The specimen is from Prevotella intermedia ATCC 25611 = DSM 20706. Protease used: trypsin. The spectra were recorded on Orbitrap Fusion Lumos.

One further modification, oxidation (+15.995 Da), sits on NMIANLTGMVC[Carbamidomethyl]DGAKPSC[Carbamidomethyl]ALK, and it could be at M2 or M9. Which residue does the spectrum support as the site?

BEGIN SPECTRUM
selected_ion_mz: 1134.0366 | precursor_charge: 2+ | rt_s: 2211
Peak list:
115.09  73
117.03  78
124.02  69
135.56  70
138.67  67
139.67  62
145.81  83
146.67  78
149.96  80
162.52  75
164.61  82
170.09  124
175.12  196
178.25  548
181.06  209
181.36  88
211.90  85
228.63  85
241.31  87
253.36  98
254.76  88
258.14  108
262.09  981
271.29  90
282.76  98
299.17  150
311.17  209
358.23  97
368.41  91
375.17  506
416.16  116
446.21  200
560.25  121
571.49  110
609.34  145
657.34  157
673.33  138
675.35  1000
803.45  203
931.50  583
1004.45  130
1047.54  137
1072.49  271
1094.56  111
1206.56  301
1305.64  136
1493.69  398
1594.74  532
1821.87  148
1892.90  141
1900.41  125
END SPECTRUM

The modified residue is M2: NM[Oxidation]IANLTGMVC[Carbamidomethyl]DGAKPSC[Carbamidomethyl]ALK. The ion evidence from b2 at 262.09, b3 at 375.17 and y15 at 1594.74 matches a modified M2 and not a modification on M9.

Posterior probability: 99%
Ion assignments:
262.09  b2
299.17  internal IAN
311.17  b3-CH4SO
375.17  b3
416.16  internal PSC[Carbamidomethyl]A
446.21  b4
560.25  b5
609.34  b6-CH4SO
657.34  y6-H2O
673.33  b6
675.35  y6
803.45  y7
931.50  y9
1004.45  b19(2+)
1206.56  y11
1305.64  y12
1493.69  y14
1594.74  y15
1821.87  y17
1892.90  y18